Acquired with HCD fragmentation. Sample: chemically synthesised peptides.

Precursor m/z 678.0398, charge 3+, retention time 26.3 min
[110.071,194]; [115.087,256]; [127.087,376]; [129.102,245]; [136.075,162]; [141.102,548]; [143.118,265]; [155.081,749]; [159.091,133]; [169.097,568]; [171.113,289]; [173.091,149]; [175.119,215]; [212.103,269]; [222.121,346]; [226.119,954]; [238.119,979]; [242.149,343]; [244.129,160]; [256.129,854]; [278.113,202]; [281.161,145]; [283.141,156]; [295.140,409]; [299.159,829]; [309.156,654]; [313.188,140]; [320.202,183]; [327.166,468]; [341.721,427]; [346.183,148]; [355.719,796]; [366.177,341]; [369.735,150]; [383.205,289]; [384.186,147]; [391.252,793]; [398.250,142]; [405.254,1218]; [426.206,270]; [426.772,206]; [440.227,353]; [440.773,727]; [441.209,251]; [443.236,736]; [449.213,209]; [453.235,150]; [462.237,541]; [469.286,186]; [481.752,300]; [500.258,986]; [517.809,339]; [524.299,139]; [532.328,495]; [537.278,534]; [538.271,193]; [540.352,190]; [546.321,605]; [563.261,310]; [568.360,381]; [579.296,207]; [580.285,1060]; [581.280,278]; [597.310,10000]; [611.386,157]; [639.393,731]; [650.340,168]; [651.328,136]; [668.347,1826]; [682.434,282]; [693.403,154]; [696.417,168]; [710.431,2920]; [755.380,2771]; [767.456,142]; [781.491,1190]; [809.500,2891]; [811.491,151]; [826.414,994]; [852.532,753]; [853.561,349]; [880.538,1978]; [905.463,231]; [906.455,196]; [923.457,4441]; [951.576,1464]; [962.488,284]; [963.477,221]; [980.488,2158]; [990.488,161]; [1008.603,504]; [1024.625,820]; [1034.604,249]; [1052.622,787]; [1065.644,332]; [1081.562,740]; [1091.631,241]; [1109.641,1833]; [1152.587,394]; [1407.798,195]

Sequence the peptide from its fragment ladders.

The 3+ precursor at m/z 678.0398 corresponds to a neutral mass of 2031.098 Da.

With water plus a proton (19.018) as the starting point, the y ladder from the C-terminus reads:
y1 175.119: +156.101 = R
y? 346.183: +171.064 = a gap consistent with G + N
y? 443.236: +97.053 = P
y? 500.258: +57.022 = G
y? 597.310: +97.052 = P
y? 668.347: +71.037 = A
y? 755.380: +87.033 = S
y? 826.414: +71.034 = A
y? 980.488: +154.074 = a gap consistent with G + P
y? 1152.587: +172.099 = a gap consistent with A + T
Remainder from the last y ion to MH+: 879.52 = an unassigned stretch

b series read N-terminus first; origin at a proton (1.007):
b2 242.149: +241.142 = a gap consistent with L/I + Q
b3 398.250: +156.101 = R
b4 469.286: +71.036 = A
b5 568.360: +99.074 = V
b6 639.393: +71.033 = A
b7 710.431: +71.038 = A
b8 809.500: +99.069 = V
b9 880.538: +71.038 = A
b10 951.576: +71.038 = A
b11 1052.622: +101.046 = T
b12 1109.641: +57.019 = G

b 1109.641 plus y 826.414 differs from the neutral mass plus two protons by 97.06 = P

Putting the steps together: [241.142]RAVAAVAATGPASAPGP[171.064]R. This is not a full sequence.

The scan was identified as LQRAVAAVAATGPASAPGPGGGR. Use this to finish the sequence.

The gap of 241.142 is LQ, calculated 241.143.
The gap of 171.064 is GGG, calculated 171.064.
Its calculated mass is 2031.097 Da, and the precursor gives 2031.098.

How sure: 0.99
Peaks accounted for: 597.310 is y7, 710.431 is b7, 809.500 is b8, 755.380 is y9, 980.488 is y12, 880.538 is b9, 1109.641 is b12, 668.347 is y8, 951.576 is b10, 405.254 is b8++, 580.285 is y7-NH3, 826.414 is y10, 500.258 is y6, 238.119 is TGP-H2O internal, 226.119 is GPA internal, 256.129 is TGP internal, 299.159 is y7++, 1024.625 is a11, 355.719 is b7++, 1052.622 is b11, 155.081 is GP internal, 443.236 is y5, 639.393 is b6, 440.773 is b9++, 309.156 is PGPG internal, 546.321 is b12-H2O++, 169.097 is PA internal, 141.102 is PA-CO internal, 462.237 is y11++, 327.166 is ATGP internal, 1152.587 is y14, 568.360 is b5, 127.087 is GP-CO internal, 222.121 is y5++, 242.149 is b2, 366.177 is PGPGG internal, 517.809 is b11-H2O++, 171.113 is AV internal, 962.488 is y12-H2O, 682.434 is a7, 426.206 is y5-NH3, 212.103 is GPG internal, 143.118 is AV-CO internal, 1034.604 is b11-H2O, 1091.631 is b12-H2O, 905.463 is y11-H2O, 175.119 is y1, 469.286 is b4, 320.202 is b6++, 244.129 is AAT internal, 693.403 is b7-NH3, 453.235 is y11-H2O++, 173.091 is AT internal, 346.183 is y4, 398.250 is b3, 313.188 is AVAA internal, 651.328 is y8-NH3